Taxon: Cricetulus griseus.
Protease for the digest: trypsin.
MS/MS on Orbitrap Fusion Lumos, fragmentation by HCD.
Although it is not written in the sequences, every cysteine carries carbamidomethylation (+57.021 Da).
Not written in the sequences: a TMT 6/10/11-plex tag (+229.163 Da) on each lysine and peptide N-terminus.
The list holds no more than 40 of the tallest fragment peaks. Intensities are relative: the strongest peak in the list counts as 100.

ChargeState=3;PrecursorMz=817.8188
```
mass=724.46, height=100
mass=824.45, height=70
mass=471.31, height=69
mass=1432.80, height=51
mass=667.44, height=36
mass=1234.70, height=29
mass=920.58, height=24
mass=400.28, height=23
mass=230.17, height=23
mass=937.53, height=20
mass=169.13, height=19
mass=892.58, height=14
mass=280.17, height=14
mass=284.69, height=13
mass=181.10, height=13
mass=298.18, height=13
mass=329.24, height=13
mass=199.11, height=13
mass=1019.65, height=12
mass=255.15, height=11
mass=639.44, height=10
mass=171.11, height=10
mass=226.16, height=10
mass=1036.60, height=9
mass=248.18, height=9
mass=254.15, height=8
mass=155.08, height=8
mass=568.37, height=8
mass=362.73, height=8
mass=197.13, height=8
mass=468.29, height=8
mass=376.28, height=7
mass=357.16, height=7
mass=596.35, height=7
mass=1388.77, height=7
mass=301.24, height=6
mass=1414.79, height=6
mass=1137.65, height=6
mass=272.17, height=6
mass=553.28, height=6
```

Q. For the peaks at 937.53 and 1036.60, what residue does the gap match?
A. Peak-to-peak difference 99.07; matches valine (V), residue mass 99.07.

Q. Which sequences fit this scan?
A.
1. VAAPVGPVVPTPTVLPMGAPVPR [0.99]

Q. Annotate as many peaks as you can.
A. 155.08 [internal GP], 169.13 [internal PV-CO], 171.11 [internal PT-CO], 181.10 [internal PT-H2O], 197.13 [internal PV], 199.11 [internal PT], 230.17 [intact tag], 254.15 [internal PVG], 255.15 [y2-NH3], 272.17 [y2], 280.17 [internal VPT-H2O], 298.18 [internal VPT], 301.24 [a1], 329.24 [b1], 357.16 [internal PMGA], 400.28 [b2], 468.29 [y4], 471.31 [b3], 553.28 [internal PMGAPV], 568.37 [b4], 596.35 [y6], 639.44 [a5], 667.44 [b5], 724.46 [b6], 824.45 [y8], 892.58 [a8], 920.58 [b8], 937.53 [y9], 1019.65 [b9], 1036.60 [y10], 1137.65 [y11], 1234.70 [y12], 1414.79 [y14-H2O], 1432.80 [y14]

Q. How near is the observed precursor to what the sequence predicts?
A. Theoretical m/z = 817.8168, thus error = +2.4 ppm.

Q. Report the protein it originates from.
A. Splicing factor 3B subunit 2 (I79_017595, G3I2F2), residues 263 to 285; number of other genes with the same peptide: 1.

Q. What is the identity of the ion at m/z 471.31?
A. For m/z 471.31, the assignment is b3: the first 3 residues (VAA), charge 1+.

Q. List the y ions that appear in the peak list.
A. y2, y4, y6, y8, y9, y10, y11, y12 and y14.